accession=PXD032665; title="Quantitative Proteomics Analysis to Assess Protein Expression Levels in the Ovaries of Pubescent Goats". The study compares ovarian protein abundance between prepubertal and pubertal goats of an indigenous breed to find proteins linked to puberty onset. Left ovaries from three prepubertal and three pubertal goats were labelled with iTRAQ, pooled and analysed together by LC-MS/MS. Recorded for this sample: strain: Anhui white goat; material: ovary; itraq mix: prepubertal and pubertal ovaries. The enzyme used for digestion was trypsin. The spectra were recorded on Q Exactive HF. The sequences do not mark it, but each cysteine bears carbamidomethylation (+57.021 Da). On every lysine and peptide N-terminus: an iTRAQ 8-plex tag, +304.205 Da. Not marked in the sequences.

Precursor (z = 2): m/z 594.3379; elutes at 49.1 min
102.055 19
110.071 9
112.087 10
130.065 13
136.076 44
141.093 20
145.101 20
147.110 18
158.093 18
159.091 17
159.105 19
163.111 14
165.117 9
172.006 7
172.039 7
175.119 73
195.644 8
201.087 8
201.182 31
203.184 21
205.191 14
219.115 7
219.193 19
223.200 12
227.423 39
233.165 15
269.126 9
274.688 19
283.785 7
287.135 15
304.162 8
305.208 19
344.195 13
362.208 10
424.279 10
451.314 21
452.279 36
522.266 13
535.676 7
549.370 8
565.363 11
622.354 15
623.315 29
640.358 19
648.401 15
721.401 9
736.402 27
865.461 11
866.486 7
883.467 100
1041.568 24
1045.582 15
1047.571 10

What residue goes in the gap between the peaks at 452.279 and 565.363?
The difference is 113.084, which corresponds to leucine or isoleucine (L/I), residue mass 113.084.

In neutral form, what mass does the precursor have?
Applying (m/z − 1.00728) × 2 yields 1186.661 Da.

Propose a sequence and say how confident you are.
FLTFAER [95%]

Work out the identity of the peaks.
imm(E): 102.06
imm(R-NH3): 112.09
y(1)-NH3: 158.09
y(1): 175.12
y(2)-NH3: 287.14
y(2): 304.16
internal LTF-H2O: 344.20
internal LTF: 362.21
a(1): 424.28
b(1): 452.28
y(4): 522.27
b(2): 565.36
y(5): 623.32
b(3)-H2O: 648.40
y(6): 736.40

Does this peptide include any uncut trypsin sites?
No missed sites.

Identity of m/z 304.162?
The peak at m/z 304.162 comes from y(2), that is, the last 2 residues (ER), charge 1+.